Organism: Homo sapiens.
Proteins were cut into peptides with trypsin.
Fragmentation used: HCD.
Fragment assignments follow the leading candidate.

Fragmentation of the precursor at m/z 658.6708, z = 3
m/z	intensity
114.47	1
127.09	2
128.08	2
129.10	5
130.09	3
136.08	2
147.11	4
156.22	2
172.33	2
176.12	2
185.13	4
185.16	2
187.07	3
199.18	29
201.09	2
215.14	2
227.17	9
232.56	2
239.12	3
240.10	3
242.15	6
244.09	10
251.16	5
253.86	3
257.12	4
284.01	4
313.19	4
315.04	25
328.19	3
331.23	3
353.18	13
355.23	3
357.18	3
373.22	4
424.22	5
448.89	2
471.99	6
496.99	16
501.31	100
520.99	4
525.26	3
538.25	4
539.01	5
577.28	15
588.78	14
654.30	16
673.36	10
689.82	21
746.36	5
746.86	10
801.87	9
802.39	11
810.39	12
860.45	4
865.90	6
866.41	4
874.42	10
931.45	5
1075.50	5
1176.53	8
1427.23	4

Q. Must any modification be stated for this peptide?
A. The answer is no.

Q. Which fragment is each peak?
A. 501.31 = y4, 199.18 = a2, 689.82 = y13++, 654.30 = y12++, 588.78 = y11++, 810.39 = y15++, 874.42 = y16++, 673.36 = y6, 801.87 = y15-NH3++, 227.17 = b2, 865.90 = y16-NH3++, 242.15 = int(LQ), 129.10 = y1-H2O, 931.45 = y8, 1075.50 = y10, 746.36 = y14++, 251.16 = y4++, 538.25 = y10++, 185.13 = int(LA), 257.12 = int(QQ), 313.19 = int(QLA), 147.11 = y1, 130.09 = y1-NH3, 187.07 = int(EG), 355.23 = b3

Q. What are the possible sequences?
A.
* LLQQLAMTGSEEGDPRTK: 0.99

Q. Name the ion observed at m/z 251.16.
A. The m/z 251.16 peak is y4++, meaning the last 4 residues (PRTK), charge 2+.

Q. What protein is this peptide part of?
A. GTPase-activating protein and VPS9 domain-containing protein 1 (GAPVD1, Q14C86), residues 347 to 364.